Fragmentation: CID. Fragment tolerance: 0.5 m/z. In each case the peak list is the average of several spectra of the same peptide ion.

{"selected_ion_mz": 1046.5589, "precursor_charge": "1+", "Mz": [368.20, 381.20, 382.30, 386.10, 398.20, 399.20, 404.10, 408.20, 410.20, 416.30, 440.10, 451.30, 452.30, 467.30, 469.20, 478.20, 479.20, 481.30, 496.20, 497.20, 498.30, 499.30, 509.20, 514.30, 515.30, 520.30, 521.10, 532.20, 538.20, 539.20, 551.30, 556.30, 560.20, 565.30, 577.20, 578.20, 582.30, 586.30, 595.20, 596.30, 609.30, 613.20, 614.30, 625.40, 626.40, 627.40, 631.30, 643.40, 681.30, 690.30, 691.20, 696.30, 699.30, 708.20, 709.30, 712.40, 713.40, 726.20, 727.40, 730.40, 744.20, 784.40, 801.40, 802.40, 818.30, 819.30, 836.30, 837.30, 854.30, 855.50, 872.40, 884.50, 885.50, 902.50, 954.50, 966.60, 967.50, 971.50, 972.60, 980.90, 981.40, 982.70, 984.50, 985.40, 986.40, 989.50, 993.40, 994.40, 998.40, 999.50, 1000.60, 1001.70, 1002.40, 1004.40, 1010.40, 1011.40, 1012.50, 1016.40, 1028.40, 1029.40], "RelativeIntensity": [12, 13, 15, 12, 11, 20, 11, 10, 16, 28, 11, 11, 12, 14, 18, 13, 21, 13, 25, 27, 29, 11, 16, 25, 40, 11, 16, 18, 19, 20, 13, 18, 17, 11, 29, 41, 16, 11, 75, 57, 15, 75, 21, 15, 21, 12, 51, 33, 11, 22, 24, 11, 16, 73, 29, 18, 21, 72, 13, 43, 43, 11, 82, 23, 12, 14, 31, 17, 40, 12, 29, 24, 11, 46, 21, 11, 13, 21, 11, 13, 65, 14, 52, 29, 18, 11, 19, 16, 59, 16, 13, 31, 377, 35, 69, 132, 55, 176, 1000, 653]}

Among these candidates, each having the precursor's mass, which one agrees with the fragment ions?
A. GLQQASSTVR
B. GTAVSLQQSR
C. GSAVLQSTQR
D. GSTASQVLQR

Option: D; peptide: GSTASQVLQR.

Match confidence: very strong
Annotation: {"1028.40": "precursor-H2O", "801.40": "y7", "802.40": "y7 13C"}